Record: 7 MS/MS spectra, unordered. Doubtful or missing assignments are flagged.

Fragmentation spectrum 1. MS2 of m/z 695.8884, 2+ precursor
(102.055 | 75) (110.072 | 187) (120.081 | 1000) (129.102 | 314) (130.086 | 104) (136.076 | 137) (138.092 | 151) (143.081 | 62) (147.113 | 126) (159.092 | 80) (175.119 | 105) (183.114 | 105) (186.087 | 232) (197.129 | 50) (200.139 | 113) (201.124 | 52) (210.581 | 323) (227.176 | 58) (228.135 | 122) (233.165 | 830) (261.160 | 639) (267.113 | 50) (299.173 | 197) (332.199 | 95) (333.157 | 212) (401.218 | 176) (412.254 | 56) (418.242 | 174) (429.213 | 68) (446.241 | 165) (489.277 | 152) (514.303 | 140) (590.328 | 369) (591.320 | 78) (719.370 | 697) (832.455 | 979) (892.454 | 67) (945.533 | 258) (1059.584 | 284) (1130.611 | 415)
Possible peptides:
  LFANLLETAGATR[Methyl]	35%
Explained peaks: 102.055 [imm E], 120.081 [imm F], 186.087 [int(AN)], 200.139 [int(NL-CO)], 227.176 [int(LL)], 228.135 [int(NL)], 233.165 [a(2)], 261.160 [b(2)], 299.173 [int(ANL)], 332.199 [b(3)], 333.157 [int(FAN)], 401.218 [y(4)-NH3], 412.254 [int(ANLL)], 418.242 [y(4)], 429.213 [b(4)-NH3], 446.241 [b(4)], 489.277 [y(5)], 590.328 [y(6)], 719.370 [y(7)], 832.455 [y(8)], 945.533 [y(9)], 1059.584 [y(10)], 1130.611 [y(11)]

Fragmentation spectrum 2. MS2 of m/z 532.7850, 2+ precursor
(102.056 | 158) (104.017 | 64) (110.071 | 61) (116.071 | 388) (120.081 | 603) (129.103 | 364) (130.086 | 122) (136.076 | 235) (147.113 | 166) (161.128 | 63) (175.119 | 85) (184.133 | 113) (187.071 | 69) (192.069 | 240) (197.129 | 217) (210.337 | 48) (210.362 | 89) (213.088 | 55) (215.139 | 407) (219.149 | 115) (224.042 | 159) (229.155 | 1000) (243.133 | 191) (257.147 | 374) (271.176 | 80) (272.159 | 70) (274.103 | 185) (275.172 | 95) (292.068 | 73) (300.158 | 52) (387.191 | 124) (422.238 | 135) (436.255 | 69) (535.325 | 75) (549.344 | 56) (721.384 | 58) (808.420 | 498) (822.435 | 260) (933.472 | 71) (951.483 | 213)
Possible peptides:
  IE[Methyl]SGELFQK	85%
Explained peaks: 102.056 [imm E], 120.081 [imm F], 129.103 [y(1)-H2O], 130.086 [y(1)-NH3], 147.113 [y(1)], 187.071 [int(GE)], 215.139 [int(EL-CO)], 229.155 [a(2)], 243.133 [int(EL)], 257.147 [b(2)], 274.103 [int(SGE)], 275.172 [y(2)], 422.238 [y(3)], 535.325 [y(4)], 721.384 [y(6)], 808.420 [y(7)], 933.472 [y(8)-H2O], 951.483 [y(8)]

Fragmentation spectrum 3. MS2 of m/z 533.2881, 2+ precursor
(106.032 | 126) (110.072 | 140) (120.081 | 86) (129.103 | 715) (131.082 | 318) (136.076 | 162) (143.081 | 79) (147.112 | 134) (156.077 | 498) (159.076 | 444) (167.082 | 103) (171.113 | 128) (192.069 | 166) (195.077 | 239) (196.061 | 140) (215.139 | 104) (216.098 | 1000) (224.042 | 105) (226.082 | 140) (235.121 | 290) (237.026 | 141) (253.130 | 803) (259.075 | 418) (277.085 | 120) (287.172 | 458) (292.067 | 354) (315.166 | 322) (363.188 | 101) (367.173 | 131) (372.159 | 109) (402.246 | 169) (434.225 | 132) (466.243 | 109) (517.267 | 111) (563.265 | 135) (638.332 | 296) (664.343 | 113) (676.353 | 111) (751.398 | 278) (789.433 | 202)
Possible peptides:
  SAGVITAVNPH	99%
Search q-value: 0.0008
Explained peaks: 110.072 [imm H], 131.082 [a(2)], 156.077 [y(1)], 159.076 [b(2)], 171.113 [int(AV)], 215.139 [int(IT)], 216.098 [b(3)], 235.121 [y(2)-H2O], 253.130 [y(2)], 287.172 [a(4)], 315.166 [b(4)], 367.173 [y(3)], 466.243 [y(4)], 638.332 [y(6)]

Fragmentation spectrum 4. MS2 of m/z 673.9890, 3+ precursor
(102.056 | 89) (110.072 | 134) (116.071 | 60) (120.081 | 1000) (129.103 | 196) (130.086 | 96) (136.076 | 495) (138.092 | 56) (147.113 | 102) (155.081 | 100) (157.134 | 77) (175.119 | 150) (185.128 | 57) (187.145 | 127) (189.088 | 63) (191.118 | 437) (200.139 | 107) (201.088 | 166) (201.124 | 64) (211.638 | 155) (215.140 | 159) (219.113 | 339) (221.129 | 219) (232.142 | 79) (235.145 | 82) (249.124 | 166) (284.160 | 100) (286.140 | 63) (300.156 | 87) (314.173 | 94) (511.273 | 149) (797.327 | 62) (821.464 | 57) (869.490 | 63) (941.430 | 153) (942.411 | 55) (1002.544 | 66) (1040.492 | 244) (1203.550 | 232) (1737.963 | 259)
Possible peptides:
  AFAELADVYVN[Ammonia-loss]DAFGAAHR	35%
Explained peaks: 102.056 [imm E], 110.072 [imm H], 120.081 [imm F], 136.076 [imm Y], 157.134 [int(LA-CO)], 175.119 [y(1)], 185.128 [int(LA)], 191.118 [a(2)], 201.088 [int(AE)], 219.113 [b(2)], 286.140 [int(ADV)], 300.156 [int(LAD)], 314.173 [int(AEL)], 511.273 [y(5)], 941.430 [y(9)], 1040.492 [y(10)], 1203.550 [y(11)]

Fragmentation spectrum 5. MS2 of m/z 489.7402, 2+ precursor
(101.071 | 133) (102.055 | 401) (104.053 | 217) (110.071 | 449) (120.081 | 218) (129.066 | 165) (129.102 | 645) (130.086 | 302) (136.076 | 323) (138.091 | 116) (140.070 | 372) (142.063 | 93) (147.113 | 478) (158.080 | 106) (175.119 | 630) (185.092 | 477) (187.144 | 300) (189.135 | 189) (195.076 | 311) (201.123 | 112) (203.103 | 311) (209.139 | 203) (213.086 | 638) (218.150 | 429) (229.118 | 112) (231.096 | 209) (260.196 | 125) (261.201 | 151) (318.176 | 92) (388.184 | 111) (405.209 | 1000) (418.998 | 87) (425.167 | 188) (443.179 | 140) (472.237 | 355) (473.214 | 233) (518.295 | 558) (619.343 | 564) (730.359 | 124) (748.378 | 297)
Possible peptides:
  ETETLSE[Methyl]R	85%
  ETETLSER[Methyl]	5%
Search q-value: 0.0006
Explained peaks under the best match: 102.055 [a(1)], 175.119 [y(1)], 201.123 [int(LS)], 203.103 [a(2)], 213.086 [b(2)-H2O], 231.096 [b(2)], 318.176 [y(2)], 388.184 [y(3)-NH3], 405.209 [y(3)], 443.179 [b(4)-H2O], 518.295 [y(4)], 619.343 [y(5)], 730.359 [y(6)-H2O], 748.378 [y(6)]

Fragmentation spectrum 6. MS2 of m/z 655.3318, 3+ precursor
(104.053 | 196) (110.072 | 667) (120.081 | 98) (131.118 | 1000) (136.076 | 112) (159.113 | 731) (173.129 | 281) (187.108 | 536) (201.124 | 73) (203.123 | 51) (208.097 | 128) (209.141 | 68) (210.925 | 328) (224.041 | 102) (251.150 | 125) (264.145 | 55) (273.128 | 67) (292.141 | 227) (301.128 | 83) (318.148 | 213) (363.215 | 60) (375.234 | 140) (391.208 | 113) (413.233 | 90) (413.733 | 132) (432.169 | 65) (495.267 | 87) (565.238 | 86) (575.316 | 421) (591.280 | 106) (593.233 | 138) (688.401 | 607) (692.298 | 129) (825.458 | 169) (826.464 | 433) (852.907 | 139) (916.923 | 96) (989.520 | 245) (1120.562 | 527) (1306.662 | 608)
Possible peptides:
  EEELRSVMYHLAESLR isolated at M+2	80%
Explained peaks: 104.053 [imm M], 110.072 [imm H], 136.076 [imm Y], 318.148 [int(SVM)], 375.234 [y(3)], 413.233 [y(7) 2+], 413.733 [y(7) 2+ M+1], 432.169 [int(MYH)], 575.316 [y(5)], 688.401 [y(6)], 825.458 [y(7)], 826.464 [y(7) M+1]

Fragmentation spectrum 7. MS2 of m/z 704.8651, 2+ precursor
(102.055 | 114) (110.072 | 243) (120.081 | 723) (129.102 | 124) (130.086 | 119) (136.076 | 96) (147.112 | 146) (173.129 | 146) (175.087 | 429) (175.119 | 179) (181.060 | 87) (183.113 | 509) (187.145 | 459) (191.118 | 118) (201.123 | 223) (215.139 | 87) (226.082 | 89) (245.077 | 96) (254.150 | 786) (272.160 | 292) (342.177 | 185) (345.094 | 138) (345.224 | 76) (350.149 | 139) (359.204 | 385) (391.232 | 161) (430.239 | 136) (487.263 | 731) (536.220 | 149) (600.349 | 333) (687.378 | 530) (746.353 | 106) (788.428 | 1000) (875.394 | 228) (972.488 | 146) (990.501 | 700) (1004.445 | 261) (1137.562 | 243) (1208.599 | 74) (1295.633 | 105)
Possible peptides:
  LSAFW[Oxidation]TSLGAPSR	90%
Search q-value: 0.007
Explained peaks: 120.081 [imm F], 173.129 [a(2)], 175.119 [y(1)], 183.113 [b(2)-H2O], 201.123 [b(2)], 254.150 [b(3)-H2O], 272.160 [b(3)], 342.177 [y(3)-NH3], 350.149 [int(FW[Oxidation])], 359.204 [y(3)], 430.239 [y(4)], 487.263 [y(5)], 600.349 [y(6)], 687.378 [y(7)], 788.428 [y(8)], 972.488 [y(9)-H2O], 990.501 [y(9)], 1137.562 [y(10)], 1208.599 [y(11)], 1295.633 [y(12)]

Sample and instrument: The sample was sourced from Bacillus subtilis subsp. subtilis str. 168. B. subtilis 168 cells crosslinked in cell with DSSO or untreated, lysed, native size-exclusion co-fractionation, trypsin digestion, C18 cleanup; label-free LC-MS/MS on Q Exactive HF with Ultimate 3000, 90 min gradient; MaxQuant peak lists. The enzyme used for digestion was trypsin.